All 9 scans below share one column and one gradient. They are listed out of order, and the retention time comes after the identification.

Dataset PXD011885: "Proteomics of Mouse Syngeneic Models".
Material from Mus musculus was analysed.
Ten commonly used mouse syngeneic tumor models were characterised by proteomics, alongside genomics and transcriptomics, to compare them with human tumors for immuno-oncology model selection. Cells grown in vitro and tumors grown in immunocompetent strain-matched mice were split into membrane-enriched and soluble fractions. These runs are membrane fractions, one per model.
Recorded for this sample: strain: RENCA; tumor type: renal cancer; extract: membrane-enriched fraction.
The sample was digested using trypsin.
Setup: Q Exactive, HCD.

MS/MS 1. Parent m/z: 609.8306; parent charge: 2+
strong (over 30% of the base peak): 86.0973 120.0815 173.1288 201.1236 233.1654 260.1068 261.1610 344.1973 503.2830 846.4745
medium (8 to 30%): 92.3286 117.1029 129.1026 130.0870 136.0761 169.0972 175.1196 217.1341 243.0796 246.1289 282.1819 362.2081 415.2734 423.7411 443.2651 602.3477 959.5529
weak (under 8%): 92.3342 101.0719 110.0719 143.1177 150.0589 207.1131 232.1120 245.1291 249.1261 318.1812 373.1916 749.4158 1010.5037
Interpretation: VC(cam)LPFVPATSK
How sure: fairly high, 90%
Also possible: none
Labelled peaks: y5+ (503.2830) | y6+ (602.3477) | y7+ (749.4158) | y8+ (846.4745) | y8++ (423.7411) | y9+ (959.5529) | b2+ (260.1068) | b3+ (373.1916) | y1-H2O+ (129.1026) | y1-NH3+ (130.0870) | a2+ (232.1120) | int(PA) (169.0972) | int(PF-CO) (217.1341) | int(PF) (245.1291) | int(PFV) (344.1973) | imm(L/I) (86.0973) | imm(F) (120.0815)
Elution time: 89.8 minutes

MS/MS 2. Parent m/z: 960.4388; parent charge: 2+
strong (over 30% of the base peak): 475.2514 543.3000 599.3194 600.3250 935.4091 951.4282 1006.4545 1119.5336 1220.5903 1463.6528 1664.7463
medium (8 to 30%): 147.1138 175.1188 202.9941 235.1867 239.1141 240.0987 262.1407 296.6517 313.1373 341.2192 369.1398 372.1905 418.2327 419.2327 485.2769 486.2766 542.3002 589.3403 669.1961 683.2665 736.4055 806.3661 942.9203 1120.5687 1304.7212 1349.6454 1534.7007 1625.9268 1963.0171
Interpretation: QQEANETLAEMEEELR
How sure: high, 99%
Also possible: none
Labelled peaks: y1+ (175.1188) | y6+ (806.3661) | y7+ (935.4091) | y8+ (1006.4545) | y9+ (1119.5336) | y10+ (1220.5903) | y11+ (1349.6454) | y12+ (1463.6528) | y13+ (1534.7007) | b2-H2O+ (239.1141) | b2-NH3+ (240.0987) | b3-NH3+ (369.1398) | b6-NH3+ (683.2665) | precursor-H2O++ (951.4282)
Elution time: 100.7 minutes

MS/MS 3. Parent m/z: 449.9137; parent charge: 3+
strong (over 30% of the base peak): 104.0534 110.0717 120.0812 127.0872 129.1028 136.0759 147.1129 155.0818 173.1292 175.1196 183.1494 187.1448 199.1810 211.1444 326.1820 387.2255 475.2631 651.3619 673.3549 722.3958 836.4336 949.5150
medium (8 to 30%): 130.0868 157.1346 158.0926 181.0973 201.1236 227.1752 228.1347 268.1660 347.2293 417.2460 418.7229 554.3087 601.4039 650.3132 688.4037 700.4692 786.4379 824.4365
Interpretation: MGPLINAPHLER
How sure: high, 99%
Also possible: none
Labelled peaks: y1+ (175.1196) | y3+ (417.2460) | y4+ (554.3087) | y5+ (651.3619) | y5++ (326.1820) | y6+ (722.3958) | y7+ (836.4336) | y7++ (418.7229) | y8+ (949.5150) | y8++ (475.2631) | y10+++ (387.2255) | y1-NH3+ (158.0926) | int(GPL) (268.1660) | imm(M) (104.0534) | imm(H) (110.0717)
Elution time: 71.5 minutes

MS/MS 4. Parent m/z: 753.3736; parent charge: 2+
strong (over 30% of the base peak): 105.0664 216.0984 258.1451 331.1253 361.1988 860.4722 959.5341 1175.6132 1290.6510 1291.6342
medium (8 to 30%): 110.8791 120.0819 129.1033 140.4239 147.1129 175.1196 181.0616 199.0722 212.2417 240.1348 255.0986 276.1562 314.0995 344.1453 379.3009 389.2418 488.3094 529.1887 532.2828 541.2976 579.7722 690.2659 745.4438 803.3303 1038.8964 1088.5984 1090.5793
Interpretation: SQDSEVDSGIVIEK
How sure: high, 99%
Also possible: none
Labelled peaks: y1+ (147.1129) | y2+ (276.1562) | y3+ (389.2418) | y4+ (488.3094) | y7+ (745.4438) | y8+ (860.4722) | y9+ (959.5341) | y10+ (1088.5984) | y11+ (1175.6132) | y12+ (1290.6510) | b2+ (216.0984) | b3+ (331.1253) | y1-H2O+ (129.1033) | y2-H2O+ (258.1451) | b2-NH3+ (199.0722) | b3-NH3+ (314.0995) | b5-H2O+ (529.1887) | int(EVD) (344.1453)
Elution time: 64.4 minutes

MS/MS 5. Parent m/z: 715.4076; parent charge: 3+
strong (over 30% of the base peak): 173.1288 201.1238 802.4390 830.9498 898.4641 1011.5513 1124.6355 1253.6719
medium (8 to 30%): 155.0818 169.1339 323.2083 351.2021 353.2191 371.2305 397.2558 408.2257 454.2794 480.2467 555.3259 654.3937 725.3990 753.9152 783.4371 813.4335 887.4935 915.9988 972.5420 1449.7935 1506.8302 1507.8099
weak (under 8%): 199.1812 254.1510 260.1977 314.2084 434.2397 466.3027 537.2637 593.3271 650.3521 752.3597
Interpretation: TVLGIGPGPVELIDEVTGHLK
How sure: high, 99%
Also possible: none
Labelled peaks: y2+ (260.1977) | y3+ (397.2558) | y4+ (454.2794) | y5+ (555.3259) | y6+ (654.3937) | y7+ (783.4371) | y8+ (898.4641) | y9+ (1011.5513) | y10+ (1124.6355) | y11+ (1253.6719) | y13+ (1449.7935) | y13++ (725.3990) | y14+ (1506.8302) | y14++ (753.9152) | y15++ (802.4390) | y16++ (830.9498) | y17++ (887.4935) | y18++ (915.9988) | y19++ (972.5420) | b2+ (201.1238) | b3+ (314.2084) | b4+ (371.2305) | b4-H2O+ (353.2191) | b5-H2O+ (466.3027) | a2+ (173.1288) | int(GP) (155.0818) | int(GPV) (254.1510) | int(PGPV) (351.2021) | int(PGPVE) (480.2467) | int(PGPVEL) (593.3271)
Elution time: 135.1 minutes

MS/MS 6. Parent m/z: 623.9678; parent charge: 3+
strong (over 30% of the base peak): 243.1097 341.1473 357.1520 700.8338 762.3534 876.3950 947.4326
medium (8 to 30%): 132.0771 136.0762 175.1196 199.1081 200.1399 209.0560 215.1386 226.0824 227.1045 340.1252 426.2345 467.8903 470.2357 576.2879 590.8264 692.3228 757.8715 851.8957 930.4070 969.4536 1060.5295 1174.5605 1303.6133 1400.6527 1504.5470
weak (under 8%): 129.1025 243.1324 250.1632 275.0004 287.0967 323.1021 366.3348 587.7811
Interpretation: NQNLPENIANGEHYTR
How sure: high, 99%
Also possible: none
Labelled peaks: y1+ (175.1196) | y4+ (576.2879) | y6+ (762.3534) | y7+ (876.3950) | y8+ (947.4326) | y9+ (1060.5295) | y10+ (1174.5605) | y10++ (587.7811) | y11+ (1303.6133) | y12+ (1400.6527) | y12++ (700.8338) | b2+ (243.1097) | b3+ (357.1520) | b4+ (470.2357) | y8-NH3+ (930.4070) | y12-NH3++ (692.3228) | b2-NH3+ (226.0824) | b3-NH3+ (340.1252) | int(PE-CO) (199.1081) | int(PE) (227.1045) | int(PEN) (341.1473) | imm(Y) (136.0762)
Elution time: 60.8 minutes

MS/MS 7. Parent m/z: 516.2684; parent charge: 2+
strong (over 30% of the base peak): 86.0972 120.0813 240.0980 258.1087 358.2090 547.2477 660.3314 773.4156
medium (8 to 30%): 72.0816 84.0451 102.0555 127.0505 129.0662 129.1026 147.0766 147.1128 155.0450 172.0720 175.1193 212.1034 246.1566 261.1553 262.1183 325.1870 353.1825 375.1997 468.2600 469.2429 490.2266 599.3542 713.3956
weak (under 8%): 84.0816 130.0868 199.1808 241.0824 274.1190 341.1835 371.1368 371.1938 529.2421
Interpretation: GNFNIQPNK
How sure: high, 98%
Also possible: none
Labelled peaks: y1+ (147.1128) | y2+ (261.1553) | y3+ (358.2090) | y5+ (599.3542) | y6+ (713.3956) | b2+ (172.0720) | y1-H2O+ (129.1026) | y1-NH3+ (130.0868) | y3-NH3+ (341.1835) | y4-H2O+ (468.2600) | y4-NH3+ (469.2429) | b2-NH3+ (155.0450) | b5-NH3+ (529.2421) | imm(Q-NH3) (84.0451) | imm(K-NH3) (84.0816) | imm(L/I) (86.0972) | imm(F) (120.0813)
Apparently also in the isolation window: EQILGDEAR [z=2] - y1+ (175.1193) | y2+ (246.1566) | b2+ (258.1087) | b3+ (371.1938) | y3+ (375.1997) | y4+ (490.2266) | y5+ (547.2477) | y6+ (660.3314) | y7+ (773.4156)
Elution time: 47.1 minutes

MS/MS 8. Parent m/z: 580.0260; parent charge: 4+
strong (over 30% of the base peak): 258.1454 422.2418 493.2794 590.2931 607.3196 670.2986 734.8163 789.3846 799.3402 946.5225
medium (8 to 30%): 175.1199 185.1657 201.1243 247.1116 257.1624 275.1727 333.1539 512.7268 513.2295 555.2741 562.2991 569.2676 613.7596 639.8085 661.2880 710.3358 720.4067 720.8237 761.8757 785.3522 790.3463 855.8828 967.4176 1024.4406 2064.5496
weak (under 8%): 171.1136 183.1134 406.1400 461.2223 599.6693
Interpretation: LSDQDRDHGLSDEELNAFQK
How sure: high, 99%
Also possible: none
Labelled peaks: y2+ (275.1727) | y3+ (422.2418) | y4+ (493.2794) | y5+ (607.3196) | y6+ (720.4067) | b2+ (201.1243) | b8+ (967.4176) | b9+ (1024.4406) | b9++ (512.7268) | b10++ (569.2676) | b12++ (670.2986) | b13++ (734.8163) | b14++ (799.3402) | b15++ (855.8828) | y2-H2O+ (257.1624) | y2-NH3+ (258.1454) | y5-NH3+ (590.2931) | b2-H2O+ (183.1134) | b12-H2O++ (661.2880) | b14-H2O++ (790.3463) | int(GL) (171.1136) | int(NAF) (333.1539) | b9++ isotope (513.2295)
Elution time: 70.1 minutes

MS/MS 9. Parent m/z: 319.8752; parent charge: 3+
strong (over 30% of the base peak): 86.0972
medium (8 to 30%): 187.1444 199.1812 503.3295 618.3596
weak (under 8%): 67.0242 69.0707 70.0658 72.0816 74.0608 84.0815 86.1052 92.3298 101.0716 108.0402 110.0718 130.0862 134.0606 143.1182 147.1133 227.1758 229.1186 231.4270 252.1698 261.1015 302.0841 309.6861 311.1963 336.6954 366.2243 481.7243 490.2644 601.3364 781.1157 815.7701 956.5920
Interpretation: LLIDSLRK
How sure: fairly high, 90%
Also possible: none
Labelled peaks: y1+ (147.1133) | y1++ (74.0608) | y4+ (503.3295) | y4++ (252.1698) | y5+ (618.3596) | y5++ (309.6861) | y6++ (366.2243) | b2+ (227.1758) | y1-NH3+ (130.0862) | y5-NH3+ (601.3364) | a2+ (199.1812) | int(ID) (229.1186) | imm(K-NH3) (84.0815) | imm(L/I) (86.0972)
Elution time: 62.8 minutes